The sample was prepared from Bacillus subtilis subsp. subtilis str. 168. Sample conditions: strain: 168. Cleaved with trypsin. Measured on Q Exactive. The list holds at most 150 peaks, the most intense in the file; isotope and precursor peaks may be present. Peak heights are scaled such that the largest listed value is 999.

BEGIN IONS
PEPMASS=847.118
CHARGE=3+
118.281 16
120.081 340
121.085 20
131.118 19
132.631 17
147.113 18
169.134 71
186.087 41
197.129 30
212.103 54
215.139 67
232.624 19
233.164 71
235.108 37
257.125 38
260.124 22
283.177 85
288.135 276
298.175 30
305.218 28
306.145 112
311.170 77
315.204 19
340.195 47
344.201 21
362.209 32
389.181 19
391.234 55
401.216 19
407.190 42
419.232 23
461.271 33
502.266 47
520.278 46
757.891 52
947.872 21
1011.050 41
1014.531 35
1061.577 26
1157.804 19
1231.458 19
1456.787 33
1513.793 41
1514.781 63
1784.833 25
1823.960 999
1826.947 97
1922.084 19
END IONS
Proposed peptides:
* ASFITPVPGGVGPMTITMLAHNTVK (90%)
Modifications: none
Chemical formula: C114H187N29O32S2
Share of listed intensity explained: 74%
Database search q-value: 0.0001
Organism: Bacillus subtilis
Precursor neutral mass: 2538.332 Da
Assigned peaks: 147.113 (y1) | 461.271 (y4) | 1014.531 (y9) | 1456.787 (y13) | 1513.793 (y14) | 1823.960 (y18) | 306.145 (b3) | 419.232 (b4) | 520.278 (b5) | 288.135 (b3-H2O) | 401.216 (b4-H2O) | 502.266 (b5-H2O) | 391.234 (a4) | 169.134 (internal-PV-CO) | 197.129 (internal-PV) | 212.103 (internal-PGG) | 215.139 (internal-IT) | 235.108 (internal-SF) | 298.175 (internal-TPV) | 311.170 (internal-VPGG) | 362.209 (internal-FIT) | 120.081 (immonium F) | 121.085 (immonium F isotope)